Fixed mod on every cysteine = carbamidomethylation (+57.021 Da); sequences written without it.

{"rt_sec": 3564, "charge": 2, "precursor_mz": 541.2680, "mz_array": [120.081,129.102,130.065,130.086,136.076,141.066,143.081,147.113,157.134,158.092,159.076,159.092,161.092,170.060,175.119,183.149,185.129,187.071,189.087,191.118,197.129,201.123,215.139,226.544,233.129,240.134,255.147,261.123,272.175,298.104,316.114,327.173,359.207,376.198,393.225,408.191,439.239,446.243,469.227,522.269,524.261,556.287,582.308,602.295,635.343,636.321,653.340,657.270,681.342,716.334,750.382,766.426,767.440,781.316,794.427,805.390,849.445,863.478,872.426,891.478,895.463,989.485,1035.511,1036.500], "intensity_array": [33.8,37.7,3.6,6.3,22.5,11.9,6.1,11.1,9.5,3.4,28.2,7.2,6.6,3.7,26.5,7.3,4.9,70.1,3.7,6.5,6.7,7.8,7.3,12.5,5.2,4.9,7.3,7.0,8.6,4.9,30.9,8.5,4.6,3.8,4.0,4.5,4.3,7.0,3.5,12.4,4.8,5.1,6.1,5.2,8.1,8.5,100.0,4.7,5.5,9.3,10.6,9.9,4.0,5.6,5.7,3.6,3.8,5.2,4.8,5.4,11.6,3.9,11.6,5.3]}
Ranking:
1. GEEIPYFAR (99%)
Modified residues: none; Elemental formula: C50H72N12O15; Error: -2.4 ppm; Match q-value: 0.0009; Protein's organism: Fervidobacterium pennivorans; Stretches of unproven order: G1-E2, F7-A8
Fragment matches: imm F 120.081 | imm Y 136.076 | y1-17 158.092 | a2 159.076 | y1 175.119 | b2 187.071 | int(PY-28) 233.129 | int(PY) 261.123 | b3-18 298.104 | b3 316.114 | y5^2 327.173 | y3-17 376.198 | y3 393.225 | int(PYF) 408.191 | int(EEIP) 469.227 | y4 556.287 | y5 653.340 | y6 766.426 | y7 895.463
Another precursor seems to contribute: LAFEKGEVDIYSPR [z=3] - b2 185.129 | y4 522.269 | y6 750.382 | y7 849.445 | y9 1035.511

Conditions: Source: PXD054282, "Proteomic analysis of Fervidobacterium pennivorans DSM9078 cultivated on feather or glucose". The sample is from Fervidobacterium pennivorans DSM 9078. Sample conditions: strain: DSM 9078; genome: CP003260. The protease used was trypsin. Measurements were performed with Orbitrap Exploris 480 as the instrument.